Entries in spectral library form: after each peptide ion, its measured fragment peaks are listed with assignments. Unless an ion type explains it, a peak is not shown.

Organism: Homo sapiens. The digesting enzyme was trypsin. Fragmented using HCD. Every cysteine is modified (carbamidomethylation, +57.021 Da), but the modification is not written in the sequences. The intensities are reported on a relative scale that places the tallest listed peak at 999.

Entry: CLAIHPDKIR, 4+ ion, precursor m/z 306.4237
peak(86.097, 912) <Imm-L/I>;
peak(110.071, 999) <Imm-H>;
peak(133.043, 147) <a1>;
peak(175.119, 354) <y1>;
peak(223.157, 38) <internal IH-CO>;
peak(246.127, 273) <a2>;
peak(251.149, 172) <internal IH>;
peak(274.122, 48) <b2>;
peak(288.202, 227) <y2>;
peak(322.186, 202) <internal AIH>;
peak(345.158, 157) <b3>;
peak(383.221, 65) <y6^2>;
peak(416.298, 235) <y3>;
peak(531.323, 136) <y4>;
peak(628.377, 647) <y5>
Confidence in the match: 0.99